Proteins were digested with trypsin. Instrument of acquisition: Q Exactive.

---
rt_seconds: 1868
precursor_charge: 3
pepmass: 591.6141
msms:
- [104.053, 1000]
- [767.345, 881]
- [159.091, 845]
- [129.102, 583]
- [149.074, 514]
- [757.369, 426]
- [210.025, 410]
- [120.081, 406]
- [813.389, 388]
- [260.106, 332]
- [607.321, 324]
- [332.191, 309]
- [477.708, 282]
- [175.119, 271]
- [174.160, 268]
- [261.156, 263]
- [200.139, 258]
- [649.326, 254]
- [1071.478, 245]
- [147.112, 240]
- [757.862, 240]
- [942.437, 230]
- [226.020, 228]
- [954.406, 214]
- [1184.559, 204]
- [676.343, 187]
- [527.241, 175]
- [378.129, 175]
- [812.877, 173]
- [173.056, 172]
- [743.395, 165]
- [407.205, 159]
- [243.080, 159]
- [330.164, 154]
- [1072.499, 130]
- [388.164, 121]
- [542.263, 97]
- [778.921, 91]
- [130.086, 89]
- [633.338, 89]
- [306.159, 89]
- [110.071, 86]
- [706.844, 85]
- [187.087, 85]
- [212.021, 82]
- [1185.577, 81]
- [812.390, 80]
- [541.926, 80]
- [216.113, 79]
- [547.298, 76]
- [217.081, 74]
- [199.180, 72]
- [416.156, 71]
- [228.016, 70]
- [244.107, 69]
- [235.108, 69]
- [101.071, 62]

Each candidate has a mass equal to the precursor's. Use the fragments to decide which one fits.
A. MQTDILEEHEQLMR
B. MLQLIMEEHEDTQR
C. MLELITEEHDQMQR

A, peptide MQTDILEEHEQLMR. How many b and y ions match? 13 for A, 1 for B and 1 for C.

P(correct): 0.99
Ion assignments: M immonium = 104.053, y12++ = 757.369, y6 = 813.389, b2 = 260.106, y1 = 175.119, y10++ = 649.326, y8 = 1071.478, y7 = 942.437, y9 = 1184.559, y5 = 676.343, y8-H2O++ = 527.241, y13-NH3++ = 812.877, y6++ = 407.205, b2-NH3 = 243.080, y5-NH3++ = 330.164, y2 = 306.159, H immonium = 110.071, y11++ = 706.844, y13-H2O++ = 812.390, y4 = 547.298, Q immonium = 101.071